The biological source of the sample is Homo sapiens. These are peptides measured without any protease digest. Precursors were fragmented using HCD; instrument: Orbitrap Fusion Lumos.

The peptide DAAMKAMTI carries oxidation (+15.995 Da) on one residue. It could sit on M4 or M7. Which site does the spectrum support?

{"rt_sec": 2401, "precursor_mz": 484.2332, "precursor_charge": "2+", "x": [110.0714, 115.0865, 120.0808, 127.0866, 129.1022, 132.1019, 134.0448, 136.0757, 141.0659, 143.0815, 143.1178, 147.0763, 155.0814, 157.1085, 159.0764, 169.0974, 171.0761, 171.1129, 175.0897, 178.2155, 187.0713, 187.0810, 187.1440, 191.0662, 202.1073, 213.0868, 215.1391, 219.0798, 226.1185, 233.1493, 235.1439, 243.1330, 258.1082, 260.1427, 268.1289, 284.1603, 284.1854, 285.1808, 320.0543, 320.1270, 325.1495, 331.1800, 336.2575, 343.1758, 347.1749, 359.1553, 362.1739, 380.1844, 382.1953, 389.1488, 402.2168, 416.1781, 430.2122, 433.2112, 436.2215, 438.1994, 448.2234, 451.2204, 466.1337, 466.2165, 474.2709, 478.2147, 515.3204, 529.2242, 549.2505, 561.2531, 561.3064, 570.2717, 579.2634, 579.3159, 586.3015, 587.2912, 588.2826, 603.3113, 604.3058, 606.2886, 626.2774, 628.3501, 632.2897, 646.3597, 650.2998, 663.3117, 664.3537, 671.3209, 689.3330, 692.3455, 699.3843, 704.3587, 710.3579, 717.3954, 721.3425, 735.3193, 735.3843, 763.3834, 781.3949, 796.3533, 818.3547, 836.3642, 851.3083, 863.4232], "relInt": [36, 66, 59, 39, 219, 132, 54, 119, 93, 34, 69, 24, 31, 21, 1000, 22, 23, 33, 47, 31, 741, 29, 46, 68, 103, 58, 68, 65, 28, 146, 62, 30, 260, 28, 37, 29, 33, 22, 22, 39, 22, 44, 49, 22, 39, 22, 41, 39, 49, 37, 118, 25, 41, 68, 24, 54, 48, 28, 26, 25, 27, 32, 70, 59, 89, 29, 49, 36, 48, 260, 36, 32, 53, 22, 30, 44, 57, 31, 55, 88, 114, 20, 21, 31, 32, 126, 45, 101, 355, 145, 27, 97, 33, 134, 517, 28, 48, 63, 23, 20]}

site: M7 | peptide: DAAMKAM[Oxidation]TI. There is a fit between y3 at 380.1844, y5 at 579.3159 and b6 at 588.2826 and M7, and none between y3 at 380.1844, y5 at 579.3159 and b6 at 588.2826 and M4.

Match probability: 99%
Fragment annotation:
y1: 132.1019
y2: 233.1493
y3: 380.1844
y4: 451.2204
y5: 579.3159
y6: 710.3579
y7: 781.3949
b2: 187.0713
b3: 258.1082
b4: 389.1488
b6: 588.2826
b7: 735.3193
b8: 836.3642
y2-H2O: 215.1391
y3-H2O: 362.1739
y4-H2O: 433.2112
y5-CH4SO: 515.3204
y5-H2O: 561.3064
y6-CH4SO: 646.3597
y6-H2O: 692.3455
y7-CH4SO: 717.3954
y7-H2O: 763.3834
y7-H2O^2+: 382.1953
b6-H2O: 570.2717
b7-CH4SO: 671.3209
b7-H2O^2+: 359.1553
b8-H2O: 818.3547
a2: 159.0764
int(AA-CO): 115.0865
int(AA): 143.0815
int(AM[Oxidation]): 219.0798
int(MK): 260.1427
int(AM[Oxidation]T): 320.1270
int(AMK): 331.1800
int(KAM[Oxidation]): 347.1749
int(AAMK): 402.2168
int(KAM[Oxidation]T): 448.2234
int(MKAM[Oxidation]): 478.2147